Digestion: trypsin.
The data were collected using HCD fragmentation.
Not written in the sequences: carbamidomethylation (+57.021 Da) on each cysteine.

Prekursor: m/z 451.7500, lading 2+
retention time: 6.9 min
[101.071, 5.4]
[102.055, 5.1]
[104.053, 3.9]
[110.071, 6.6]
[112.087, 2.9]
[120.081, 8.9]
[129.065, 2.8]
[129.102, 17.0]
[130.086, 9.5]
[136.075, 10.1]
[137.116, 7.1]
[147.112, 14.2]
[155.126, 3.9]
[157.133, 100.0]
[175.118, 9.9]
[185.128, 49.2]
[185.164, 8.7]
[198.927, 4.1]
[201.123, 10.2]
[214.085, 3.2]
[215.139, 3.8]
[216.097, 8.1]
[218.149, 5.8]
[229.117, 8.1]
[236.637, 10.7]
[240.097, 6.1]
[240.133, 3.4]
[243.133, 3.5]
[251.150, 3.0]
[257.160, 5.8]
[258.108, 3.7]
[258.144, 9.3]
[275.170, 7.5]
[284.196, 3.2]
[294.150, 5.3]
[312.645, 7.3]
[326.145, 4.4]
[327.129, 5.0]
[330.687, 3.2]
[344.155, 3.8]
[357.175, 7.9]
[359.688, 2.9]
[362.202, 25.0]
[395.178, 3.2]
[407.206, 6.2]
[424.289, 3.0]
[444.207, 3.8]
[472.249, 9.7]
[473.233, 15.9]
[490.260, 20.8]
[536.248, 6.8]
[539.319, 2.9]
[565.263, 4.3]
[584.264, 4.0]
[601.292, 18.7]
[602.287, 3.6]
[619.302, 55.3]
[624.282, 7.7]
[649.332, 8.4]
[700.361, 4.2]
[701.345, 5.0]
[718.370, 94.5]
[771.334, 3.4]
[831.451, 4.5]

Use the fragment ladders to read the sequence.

Charge 2+ and m/z 451.7500 put the neutral mass of the precursor at 901.485 Da.

For the y series, read from the C-terminus and start from water plus a proton (19.018):
y1 147.112: +128.094 = K
y2 275.170: +128.058 = Q
y3 362.202: +87.032 = S
y4 490.260: +128.058 = Q
y5 619.302: +129.042 = E
y6 718.370: +99.068 = V
y7 831.451: +113.081 = L/I
Remaining mass between the last y ion and MH+: 71.04 = A

b series from the N-terminal end, starting value H+ (1.007):
b2 185.128: +184.121 = a mass that would fit A + L/I
b3 284.196: +99.068 = V

Matched peptide: ALVEQSQK. Calculated mass: 901.487 Da. Caveat: nothing in these steps tells L from I.

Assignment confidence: firm
Peak labels: immonium Q = 101.071; immonium E = 102.055; y1-H2O = 129.102; y1-NH3 = 130.086; y1 = 147.112; a2 = 157.133; b2 = 185.128; int. VE-CO = 201.123; int. QS = 216.097; int. VE = 229.117; int. EQ-H2O = 240.097; y2-H2O = 257.160; int. EQ = 258.108; y2-NH3 = 258.144; y2 = 275.170; b3 = 284.196; int. QSQ-H2O = 326.145; int. QSQ = 344.155; int. VEQ = 357.175; y6++ = 359.688; y3 = 362.202; int. VEQS = 444.207; y4-H2O = 472.249; y4-NH3 = 473.233; y4 = 490.260; y5-H2O = 601.292; y5 = 619.302; y6-H2O = 700.361; y6-NH3 = 701.345; y6 = 718.370; y7 = 831.451